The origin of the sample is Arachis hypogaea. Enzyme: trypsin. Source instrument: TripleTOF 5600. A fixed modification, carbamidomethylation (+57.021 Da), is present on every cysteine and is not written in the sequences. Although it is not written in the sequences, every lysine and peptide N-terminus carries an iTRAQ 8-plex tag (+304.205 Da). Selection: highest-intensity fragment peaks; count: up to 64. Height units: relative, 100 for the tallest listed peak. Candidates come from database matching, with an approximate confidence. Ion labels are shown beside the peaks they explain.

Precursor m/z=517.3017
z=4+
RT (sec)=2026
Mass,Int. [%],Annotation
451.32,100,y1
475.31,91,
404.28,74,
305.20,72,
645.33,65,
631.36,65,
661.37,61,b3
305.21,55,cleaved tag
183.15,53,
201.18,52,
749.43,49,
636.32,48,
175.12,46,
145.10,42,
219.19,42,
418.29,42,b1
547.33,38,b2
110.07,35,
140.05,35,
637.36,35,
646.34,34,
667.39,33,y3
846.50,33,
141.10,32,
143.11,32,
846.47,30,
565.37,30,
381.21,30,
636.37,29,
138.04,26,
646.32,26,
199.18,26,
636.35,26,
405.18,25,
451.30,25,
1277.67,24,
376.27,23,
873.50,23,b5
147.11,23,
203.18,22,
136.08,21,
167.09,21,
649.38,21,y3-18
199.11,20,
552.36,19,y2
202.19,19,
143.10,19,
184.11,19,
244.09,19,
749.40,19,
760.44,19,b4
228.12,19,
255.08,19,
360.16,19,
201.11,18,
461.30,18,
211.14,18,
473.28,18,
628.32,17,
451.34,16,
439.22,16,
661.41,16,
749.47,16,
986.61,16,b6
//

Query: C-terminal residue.
Residue: lysine (K).

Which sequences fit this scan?
LENVLIVNEADTK
Conf.: 99%

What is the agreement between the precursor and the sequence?
The deviation from the calculated m/z of 517.3043 is -5.0 ppm.

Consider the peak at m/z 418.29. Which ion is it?
The ion b1 gives the peak at m/z 418.29; it corresponds to the first residue (L), charge 1+.